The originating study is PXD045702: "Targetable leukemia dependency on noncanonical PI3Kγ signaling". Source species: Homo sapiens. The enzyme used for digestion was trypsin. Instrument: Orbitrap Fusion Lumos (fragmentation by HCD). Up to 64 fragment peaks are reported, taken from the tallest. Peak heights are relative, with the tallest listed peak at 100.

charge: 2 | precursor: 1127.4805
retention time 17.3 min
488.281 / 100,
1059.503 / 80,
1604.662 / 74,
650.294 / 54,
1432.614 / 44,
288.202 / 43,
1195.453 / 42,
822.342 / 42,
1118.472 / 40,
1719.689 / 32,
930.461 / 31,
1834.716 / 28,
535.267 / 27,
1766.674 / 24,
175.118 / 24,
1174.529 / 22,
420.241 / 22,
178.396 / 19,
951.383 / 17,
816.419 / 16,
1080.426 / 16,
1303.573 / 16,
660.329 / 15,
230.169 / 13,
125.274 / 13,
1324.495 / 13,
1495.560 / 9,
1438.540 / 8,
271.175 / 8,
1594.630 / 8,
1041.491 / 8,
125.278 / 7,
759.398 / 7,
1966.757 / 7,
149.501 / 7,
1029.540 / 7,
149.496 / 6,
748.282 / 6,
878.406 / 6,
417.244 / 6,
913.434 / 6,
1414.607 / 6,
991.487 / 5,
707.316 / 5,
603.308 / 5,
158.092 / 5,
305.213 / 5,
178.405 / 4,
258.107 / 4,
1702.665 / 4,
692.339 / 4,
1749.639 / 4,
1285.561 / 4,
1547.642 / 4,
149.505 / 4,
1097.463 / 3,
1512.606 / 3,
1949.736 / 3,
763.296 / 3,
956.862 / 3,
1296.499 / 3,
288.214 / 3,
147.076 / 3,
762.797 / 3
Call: [TMTpro]-DDDGDEEDENGVGDAELR (very high)
Modified residues: a TMTpro tag on the N-terminus
Molecular formula: C82[13C]7H137N23[15N]2O43
Theoretical neutral mass: 2252.9478 Da
Precursor error: -0.6 ppm
Share of listed intensity explained: 88%
Source protein: Zinc finger CCHC domain-containing protein 8 (ZCCHC8, Q6NZY4)
Species: Homo sapiens
Order not shown by the fragments: none
Fragment annotation:
488.281 / 100 <y4>,
1059.503 / 80 <y10>,
1604.662 / 74 <y15>,
650.294 / 54 <b3>,
1432.614 / 44 <y13>,
288.202 / 43 <y2>,
1195.453 / 42 <b8>,
822.342 / 42 <b5>,
1118.472 / 40 <precursor-H2O 2+>,
1719.689 / 32 <y16>,
930.461 / 31 <y9>,
1834.716 / 28 <y17>,
535.267 / 27 <b2>,
1766.674 / 24 <b14>,
175.118 / 24 <y1>,
1174.529 / 22 <y11>,
420.241 / 22 <b1>,
178.396 / 19 <?>,
951.383 / 17 <b6>,
816.419 / 16 <y8>,
1080.426 / 16 <b7>,
1303.573 / 16 <y12>,
660.329 / 15 <y6>,
230.169 / 13 <?>,
125.274 / 13 <?>,
1324.495 / 13 <b9>,
1495.560 / 9 <b11>,
1438.540 / 8 <b10>,
271.175 / 8 <y2-NH3>,
1594.630 / 8 <b12>,
1041.491 / 8 <y10-H2O>,
125.278 / 7 <?>,
759.398 / 7 <y7>,
1966.757 / 7 <b16>,
149.501 / 7 <?>,
1029.540 / 7 <?>,
149.496 / 6 <?>,
748.282 / 6 <?>,
878.406 / 6 <?>,
417.244 / 6 <y3>,
913.434 / 6 <y9-NH3>,
1414.607 / 6 <y13-H2O>,
991.487 / 5 <?>,
707.316 / 5 <b4>,
603.308 / 5 <y5>,
158.092 / 5 <y1-NH3>,
305.213 / 5 <cleaved tag>,
178.405 / 4 <?>,
258.107 / 4 <?>,
1702.665 / 4 <y16-NH3>,
692.339 / 4 <?>,
1749.639 / 4 <b14-NH3>,
1285.561 / 4 <y12-H2O>,
1547.642 / 4 <y14>,
149.505 / 4 <?>,
1097.463 / 3 <?>,
1512.606 / 3 <?>,
1949.736 / 3 <b16-NH3>,
763.296 / 3 <?>,
956.862 / 3 <?>,
1296.499 / 3 <a9>,
288.214 / 3 <?>,
147.076 / 3 <?>,
762.797 / 3 <?>